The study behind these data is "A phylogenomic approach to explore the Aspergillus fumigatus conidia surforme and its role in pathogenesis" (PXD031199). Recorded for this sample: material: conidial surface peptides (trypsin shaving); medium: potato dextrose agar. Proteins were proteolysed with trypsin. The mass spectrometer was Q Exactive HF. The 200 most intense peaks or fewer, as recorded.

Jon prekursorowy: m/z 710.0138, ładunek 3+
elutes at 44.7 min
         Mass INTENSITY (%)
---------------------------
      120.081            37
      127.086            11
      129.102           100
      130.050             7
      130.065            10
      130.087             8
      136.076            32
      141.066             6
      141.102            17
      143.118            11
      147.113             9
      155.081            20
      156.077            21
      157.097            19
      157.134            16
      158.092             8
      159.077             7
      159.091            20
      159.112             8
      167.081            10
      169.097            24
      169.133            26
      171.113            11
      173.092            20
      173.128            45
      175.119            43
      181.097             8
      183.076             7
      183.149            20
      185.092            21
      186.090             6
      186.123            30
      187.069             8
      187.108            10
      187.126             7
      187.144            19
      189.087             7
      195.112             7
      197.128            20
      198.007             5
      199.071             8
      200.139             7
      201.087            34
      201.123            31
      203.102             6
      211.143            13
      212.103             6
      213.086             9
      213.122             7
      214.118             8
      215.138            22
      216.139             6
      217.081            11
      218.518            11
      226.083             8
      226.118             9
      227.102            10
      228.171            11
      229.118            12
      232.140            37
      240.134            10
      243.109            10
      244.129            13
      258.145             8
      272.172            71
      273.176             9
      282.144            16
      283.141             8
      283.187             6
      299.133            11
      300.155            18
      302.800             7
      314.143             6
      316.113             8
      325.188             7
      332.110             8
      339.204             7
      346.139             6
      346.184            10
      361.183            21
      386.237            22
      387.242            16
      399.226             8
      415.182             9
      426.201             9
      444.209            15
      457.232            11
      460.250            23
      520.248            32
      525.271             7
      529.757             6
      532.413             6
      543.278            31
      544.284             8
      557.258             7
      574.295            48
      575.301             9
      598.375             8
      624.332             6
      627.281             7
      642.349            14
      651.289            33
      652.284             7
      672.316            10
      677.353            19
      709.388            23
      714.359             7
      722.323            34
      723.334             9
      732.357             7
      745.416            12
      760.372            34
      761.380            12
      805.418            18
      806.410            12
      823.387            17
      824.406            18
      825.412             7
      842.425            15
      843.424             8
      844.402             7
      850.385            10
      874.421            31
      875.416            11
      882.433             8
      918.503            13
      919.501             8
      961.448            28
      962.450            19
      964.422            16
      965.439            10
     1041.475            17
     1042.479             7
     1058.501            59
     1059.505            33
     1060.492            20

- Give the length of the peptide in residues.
  It has 19 residues.

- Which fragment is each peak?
  1058.501 -> y9; 574.295 -> y5; 175.119 -> y1; 232.140 -> y2; 201.087 -> b2; 760.372 -> y6; 1059.505 -> y9+i; 874.421 -> y7; 961.448 -> y8; 460.250 -> y4; 361.183 -> y3; 173.092 -> a2; 159.091 -> imm(W); 962.450 -> y8+i; 824.406 -> b8-H2O; 300.155 -> b3; 1041.475 -> y9-NH3; 282.144 -> b3-H2O; 842.425 -> b8; 444.209 -> KDAE internal; 642.349 -> b6; 761.380 -> y6+i; 299.133 -> PSN internal; 415.182 -> DAEV internal; 575.301 -> y5+i; 181.097 -> y3^2; 843.424 -> b8+i; 316.113 -> DAE internal; 399.226 -> b4; 158.092 -> y1-NH3; 183.076 -> b2-H2O; 1042.479 -> y9-NH3+i; 825.412 -> b8-H2O+i; 529.757 -> y9^2; 624.332 -> b6-H2O

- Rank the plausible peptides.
  EAVVKDAEVEPSNWNVEGR [99%]

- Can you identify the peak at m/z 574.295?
  The peak at m/z 574.295 belongs to y5, i.e. the last 5 residues (NVEGR), charge 1+.

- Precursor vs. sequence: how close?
  The error is -1.7 ppm relative to the theoretical m/z of 710.0150.

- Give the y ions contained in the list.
  y1, y2, y3, y4, y5, y6, y7, y8 and y9.